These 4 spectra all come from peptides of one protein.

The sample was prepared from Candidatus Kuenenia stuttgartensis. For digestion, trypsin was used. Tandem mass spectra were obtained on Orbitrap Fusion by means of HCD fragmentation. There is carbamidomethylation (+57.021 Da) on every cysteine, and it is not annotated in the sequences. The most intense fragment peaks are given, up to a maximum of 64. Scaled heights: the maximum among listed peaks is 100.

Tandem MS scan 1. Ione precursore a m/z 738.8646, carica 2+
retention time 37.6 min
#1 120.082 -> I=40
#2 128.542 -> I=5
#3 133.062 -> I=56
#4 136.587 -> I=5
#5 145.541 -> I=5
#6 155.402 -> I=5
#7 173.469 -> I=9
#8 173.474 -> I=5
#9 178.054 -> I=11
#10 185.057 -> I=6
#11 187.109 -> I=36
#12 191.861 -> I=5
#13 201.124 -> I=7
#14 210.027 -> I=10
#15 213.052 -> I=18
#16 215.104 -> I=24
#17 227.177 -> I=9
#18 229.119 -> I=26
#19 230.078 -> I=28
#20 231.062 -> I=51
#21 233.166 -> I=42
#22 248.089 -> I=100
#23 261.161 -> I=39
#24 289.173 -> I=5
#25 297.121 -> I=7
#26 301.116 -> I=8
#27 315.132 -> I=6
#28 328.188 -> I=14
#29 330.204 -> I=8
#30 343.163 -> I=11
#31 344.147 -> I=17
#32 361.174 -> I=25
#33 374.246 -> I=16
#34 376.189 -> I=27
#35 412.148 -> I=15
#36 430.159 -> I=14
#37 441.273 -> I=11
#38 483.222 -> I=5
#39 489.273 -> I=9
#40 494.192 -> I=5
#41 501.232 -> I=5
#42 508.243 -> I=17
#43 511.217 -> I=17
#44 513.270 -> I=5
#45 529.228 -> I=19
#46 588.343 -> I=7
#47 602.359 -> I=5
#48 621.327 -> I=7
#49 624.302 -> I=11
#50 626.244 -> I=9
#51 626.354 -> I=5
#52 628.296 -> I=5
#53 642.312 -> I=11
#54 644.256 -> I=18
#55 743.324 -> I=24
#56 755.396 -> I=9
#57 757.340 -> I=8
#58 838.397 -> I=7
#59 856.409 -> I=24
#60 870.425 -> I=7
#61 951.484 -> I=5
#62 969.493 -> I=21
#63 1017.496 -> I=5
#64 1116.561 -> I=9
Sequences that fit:
1. DVEGQDVLLFIDN [99%]
Marked peaks: 133.062 -> y1; 248.089 -> y2; 361.174 -> y3; 508.243 -> y4; 621.327 -> y5; 215.104 -> b2; 344.147 -> b3; 529.228 -> b5; 644.256 -> b6; 743.324 -> b7; 856.409 -> b8; 969.493 -> b9; 1116.561 -> b10; 230.078 -> y2-H2O; 231.062 -> y2-NH3; 343.163 -> y3-H2O; 511.217 -> b5-H2O; 626.244 -> b6-H2O; 838.397 -> b8-H2O; 951.484 -> b9-H2O; 187.109 -> a2; 501.232 -> a5; 201.124 -> VE-CO internal; 227.177 -> LL internal; 229.119 -> VE internal; 233.166 -> LF-CO internal; 261.161 -> LF internal; 297.121 -> EGQ-H2O internal; 301.116 -> GQD internal; 315.132 -> EGQ internal; 328.188 -> DVL internal; 374.246 -> LLF internal; 376.189 -> FID internal; 430.159 -> EGQD internal; 441.273 -> DVLL internal; 489.273 -> LFID internal; 120.082 -> immonium F

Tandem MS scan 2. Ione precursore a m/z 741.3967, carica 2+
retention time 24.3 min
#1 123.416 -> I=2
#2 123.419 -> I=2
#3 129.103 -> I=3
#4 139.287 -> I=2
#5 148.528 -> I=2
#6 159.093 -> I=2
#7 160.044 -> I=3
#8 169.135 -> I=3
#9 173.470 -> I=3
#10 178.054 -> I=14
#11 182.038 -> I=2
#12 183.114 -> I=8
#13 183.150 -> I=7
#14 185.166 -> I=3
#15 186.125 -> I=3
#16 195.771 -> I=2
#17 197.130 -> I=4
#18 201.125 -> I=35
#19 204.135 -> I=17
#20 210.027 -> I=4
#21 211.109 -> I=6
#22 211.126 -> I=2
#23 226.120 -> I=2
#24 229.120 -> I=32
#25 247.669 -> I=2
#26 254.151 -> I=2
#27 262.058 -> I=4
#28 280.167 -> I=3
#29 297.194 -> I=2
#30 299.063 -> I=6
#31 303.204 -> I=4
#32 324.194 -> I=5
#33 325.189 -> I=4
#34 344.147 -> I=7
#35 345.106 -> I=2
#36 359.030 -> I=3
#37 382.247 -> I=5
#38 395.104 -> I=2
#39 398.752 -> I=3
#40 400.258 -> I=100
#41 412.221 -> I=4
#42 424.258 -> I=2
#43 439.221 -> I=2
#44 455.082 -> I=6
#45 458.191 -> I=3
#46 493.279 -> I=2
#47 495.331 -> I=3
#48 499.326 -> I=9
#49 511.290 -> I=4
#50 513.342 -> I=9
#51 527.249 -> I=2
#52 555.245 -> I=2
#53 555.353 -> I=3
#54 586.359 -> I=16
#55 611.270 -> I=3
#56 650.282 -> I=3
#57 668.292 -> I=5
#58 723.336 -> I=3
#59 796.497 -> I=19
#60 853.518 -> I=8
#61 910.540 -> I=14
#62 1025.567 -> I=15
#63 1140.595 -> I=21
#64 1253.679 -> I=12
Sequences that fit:
1. EVLDDGGPISVPVGK [99%]
Marked peaks: 204.135 -> y2; 303.204 -> y3; 400.258 -> y4; 499.326 -> y5; 586.359 -> y6; 796.497 -> y8; 398.752 -> y8^2+; 853.518 -> y9; 910.540 -> y10; 1025.567 -> y11; 1140.595 -> y12; 1253.679 -> y13; 229.120 -> b2; 129.103 -> y1-H2O; 186.125 -> y2-H2O; 382.247 -> y4-H2O; 211.109 -> b2-H2O; 324.194 -> b3-H2O; 439.221 -> b4-H2O; 611.270 -> b6-H2O; 668.292 -> b7-H2O; 201.125 -> a2; 169.135 -> VP-CO internal; 197.130 -> VP internal; 254.151 -> PVG internal; 325.189 -> GGPI internal; 344.147 -> LDD internal; 345.106 -> DDGG internal

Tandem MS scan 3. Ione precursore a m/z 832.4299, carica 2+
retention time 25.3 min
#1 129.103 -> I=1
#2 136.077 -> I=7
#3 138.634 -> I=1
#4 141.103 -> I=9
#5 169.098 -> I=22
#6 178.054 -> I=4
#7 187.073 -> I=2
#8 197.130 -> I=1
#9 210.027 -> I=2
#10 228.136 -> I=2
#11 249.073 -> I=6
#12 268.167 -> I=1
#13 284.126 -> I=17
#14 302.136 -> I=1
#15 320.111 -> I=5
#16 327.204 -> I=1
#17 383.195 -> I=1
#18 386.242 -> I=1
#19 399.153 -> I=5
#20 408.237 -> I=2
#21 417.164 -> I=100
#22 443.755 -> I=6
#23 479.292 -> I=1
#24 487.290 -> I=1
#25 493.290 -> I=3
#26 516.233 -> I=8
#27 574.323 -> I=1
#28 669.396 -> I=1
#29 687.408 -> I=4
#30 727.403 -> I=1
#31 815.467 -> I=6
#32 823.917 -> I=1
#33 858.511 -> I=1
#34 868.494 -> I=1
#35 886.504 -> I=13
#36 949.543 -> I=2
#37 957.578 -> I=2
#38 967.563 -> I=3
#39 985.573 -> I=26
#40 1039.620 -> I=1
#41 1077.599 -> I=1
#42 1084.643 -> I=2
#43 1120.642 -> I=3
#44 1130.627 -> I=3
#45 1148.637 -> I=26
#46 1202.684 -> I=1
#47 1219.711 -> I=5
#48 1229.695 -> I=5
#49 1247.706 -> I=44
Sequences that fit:
1. KGSITSLQAVYVPADD [99%]
Marked peaks: 249.073 -> y2; 320.111 -> y3; 417.164 -> y4; 516.233 -> y5; 386.242 -> b4; 487.290 -> b5; 574.323 -> b6; 687.408 -> b7; 815.467 -> b8; 408.237 -> b8^2+; 886.504 -> b9; 443.755 -> b9^2+; 985.573 -> b10; 493.290 -> b10^2+; 1148.637 -> b11; 1247.706 -> b12; 399.153 -> y4-H2O; 169.098 -> b2-NH3; 669.396 -> b7-H2O; 868.494 -> b9-H2O; 967.563 -> b10-H2O; 1130.627 -> b11-H2O; 1229.695 -> b12-H2O; 858.511 -> a9; 957.578 -> a10; 1120.642 -> a11; 1219.711 -> a12; 823.917 -> prec-NH3^2+; 187.073 -> AD internal; 197.130 -> VP internal; 268.167 -> VPA internal; 284.126 -> PAD internal; 383.195 -> VPAD internal; 136.077 -> immonium Y

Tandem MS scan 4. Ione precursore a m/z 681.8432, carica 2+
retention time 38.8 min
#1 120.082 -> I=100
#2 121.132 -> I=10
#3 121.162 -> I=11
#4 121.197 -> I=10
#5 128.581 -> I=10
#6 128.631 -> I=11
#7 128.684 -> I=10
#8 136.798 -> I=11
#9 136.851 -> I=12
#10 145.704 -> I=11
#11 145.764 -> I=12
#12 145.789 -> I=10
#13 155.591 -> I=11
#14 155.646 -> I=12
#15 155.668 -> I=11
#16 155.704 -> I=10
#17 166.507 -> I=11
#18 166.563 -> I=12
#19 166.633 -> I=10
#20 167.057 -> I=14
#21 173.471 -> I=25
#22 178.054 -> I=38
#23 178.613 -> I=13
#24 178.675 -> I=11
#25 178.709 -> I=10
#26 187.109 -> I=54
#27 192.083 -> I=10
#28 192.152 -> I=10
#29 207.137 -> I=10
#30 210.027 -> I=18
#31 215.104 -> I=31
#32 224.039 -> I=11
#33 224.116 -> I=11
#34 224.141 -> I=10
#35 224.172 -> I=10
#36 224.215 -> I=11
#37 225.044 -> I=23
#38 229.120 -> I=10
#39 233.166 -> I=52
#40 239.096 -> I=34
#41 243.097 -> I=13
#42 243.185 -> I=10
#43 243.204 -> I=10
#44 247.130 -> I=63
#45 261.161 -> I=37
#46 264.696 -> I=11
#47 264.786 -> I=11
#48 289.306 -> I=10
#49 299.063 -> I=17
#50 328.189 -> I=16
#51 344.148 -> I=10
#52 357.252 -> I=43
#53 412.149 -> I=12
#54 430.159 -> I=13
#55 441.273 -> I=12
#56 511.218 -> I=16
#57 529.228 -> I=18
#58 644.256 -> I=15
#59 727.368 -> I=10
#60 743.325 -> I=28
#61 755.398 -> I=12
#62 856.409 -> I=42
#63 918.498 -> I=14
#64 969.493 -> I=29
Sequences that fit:
1. DVEGQDVLLFID [99%]
Marked peaks: 247.130 -> y2; 215.104 -> b2; 344.148 -> b3; 529.228 -> b5; 644.256 -> b6; 743.325 -> b7; 856.409 -> b8; 969.493 -> b9; 229.120 -> y2-H2O; 511.218 -> b5-H2O; 187.109 -> a2; 328.189 -> DVL internal; 430.159 -> EGQD internal; 441.273 -> DVLL internal; 120.082 -> immonium F

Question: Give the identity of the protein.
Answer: ATP synthase subunit beta (atpD, Q1Q3H0, Kuenenia stuttgartiensis).

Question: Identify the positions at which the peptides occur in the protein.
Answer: EVLDDGGPISVPVGK (76-90), DVEGQDVLLFID (241-252), DVEGQDVLLFIDN (241-253), KGSITSLQAVYVPADD (297-312).

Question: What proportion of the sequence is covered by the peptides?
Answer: 44 of 471 amino acid residues (9%).